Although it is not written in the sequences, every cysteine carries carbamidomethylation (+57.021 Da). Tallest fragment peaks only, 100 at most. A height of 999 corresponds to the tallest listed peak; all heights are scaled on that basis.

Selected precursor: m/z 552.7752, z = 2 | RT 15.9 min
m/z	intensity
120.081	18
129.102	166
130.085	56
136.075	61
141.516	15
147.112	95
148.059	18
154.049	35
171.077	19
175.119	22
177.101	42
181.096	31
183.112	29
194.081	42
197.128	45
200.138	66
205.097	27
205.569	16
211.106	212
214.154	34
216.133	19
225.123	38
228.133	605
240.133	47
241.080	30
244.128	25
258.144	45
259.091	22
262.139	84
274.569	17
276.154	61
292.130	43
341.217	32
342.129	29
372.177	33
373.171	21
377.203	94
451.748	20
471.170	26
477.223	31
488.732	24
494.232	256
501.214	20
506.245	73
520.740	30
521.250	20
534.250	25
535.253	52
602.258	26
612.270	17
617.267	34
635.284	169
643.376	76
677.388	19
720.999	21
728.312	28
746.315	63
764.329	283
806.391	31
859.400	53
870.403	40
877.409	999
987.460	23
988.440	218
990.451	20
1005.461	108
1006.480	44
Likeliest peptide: VQLEEETEK (0.99)
Formula: C46H77N11O20
Theoretical neutral mass: 1103.5346 Da
Error: +1.1 ppm
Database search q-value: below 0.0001
Species: Caenorhabditis elegans
Order taken from the database: none
Interpreted peaks: 877.409 is y7, 228.133 is b2, 764.329 is y6, 494.232 is y8-18^2, 988.440 is y8-17, 211.106 is b2-17, 635.284 is y5, 129.102 is y1-18, 1005.461 is y8, 147.112 is y1, 377.203 is y3, 506.245 is y4, 200.138 is a2, 746.315 is y6-18, 276.154 is y2, 130.085 is y1-17, 859.400 is y7-18, 258.144 is y2-18, 372.177 is int LEE, 341.217 is b3, 241.080 is int EE-18, 987.460 is y8-18, 259.091 is int EE, 501.214 is int LEEE

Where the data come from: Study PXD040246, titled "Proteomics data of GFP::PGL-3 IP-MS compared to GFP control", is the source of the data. The sample derives from Caenorhabditis elegans. Experimental condition: material: embryos; treatment: heat stress (26 °C); extract: GFP-Trap immunoprecipitation. The proteins were cleaved with trypsin. Fragmentation by HCD; spectra measured on Orbitrap Exploris 480.